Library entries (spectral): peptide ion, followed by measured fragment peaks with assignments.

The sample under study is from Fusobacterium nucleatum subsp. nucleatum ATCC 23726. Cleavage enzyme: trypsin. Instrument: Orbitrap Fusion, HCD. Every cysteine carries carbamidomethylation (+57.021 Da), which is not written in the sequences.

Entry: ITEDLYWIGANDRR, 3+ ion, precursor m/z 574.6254
1133.555, 83 "y9-NH3"
987.514, 66 "y8"
970.492, 202 "y8-NH3"
809.888, 59
804.894, 1000 "y13++"
801.433, 87 "y7"
796.389, 106 "y13-NH3++"
795.890, 68 "y13-H2O++"
784.411, 242 "y7-NH3"
783.403, 122
782.883, 64
754.372, 690 "y12++"
745.868, 165 "y12-H2O++ M+1"
745.367, 135 "y12-H2O++"
689.851, 404 "y11++"
689.335, 66
688.352, 130 "y6"
671.328, 343 "y6-NH3"
670.342, 91 "y6-H2O"
632.336, 683 "y10++"
628.321, 70
494.262, 249 "y8++"
459.212, 100 "b4"
401.222, 95 "y7++"
392.184, 69 "int DLY"
358.161, 128 "int EDL"
350.152, 87 "int YW"
346.126, 257 "int TED"
331.222, 503 "y2"
314.198, 64 "y2-NH3"
313.212, 93 "y2-H2O"
245.078, 111 "int ED"
231.098, 84 "int TE"
215.140, 186 "b2"
203.103, 89 "int TE-CO"
197.129, 135 "b2-H2O"
187.145, 381 "a2"
175.119, 238 "y1"
159.092, 107 "imm. W"
142.123, 186
Probability: 99%

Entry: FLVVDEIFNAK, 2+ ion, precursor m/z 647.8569
1034.560, 221 "y9"
935.485, 321 "y8"
923.448, 45
858.931, 52
836.416, 329 "y7"
823.412, 108
774.880, 102
739.376, 84
722.411, 48
721.387, 100 "y6"
592.347, 68 "y5"
565.322, 42 "y10-H2O++"
505.233, 70 "int DEIF"
479.261, 254 "y4"
462.229, 74 "y4-NH3"
457.227, 57 "int VDEI"
443.212, 66 "int VVDE"
360.232, 127 "b3"
358.163, 76 "int DEI"
344.141, 80
332.194, 233 "y3"
315.164, 94 "y3-NH3"
261.160, 795 "b2"
245.080, 82
233.165, 1000 "a2"
218.149, 48 "y2"
213.164, 50
201.123, 82 "y2-NH3"
199.145, 67 "int VV"
185.164, 40
173.452, 447
173.415, 63
171.149, 155 "int VV-CO"
147.112, 51 "y1"
136.077, 70
130.086, 46 "y1-NH3"
129.102, 38 "y1-H2O"
120.081, 548 "imm. F"
Probability: 99%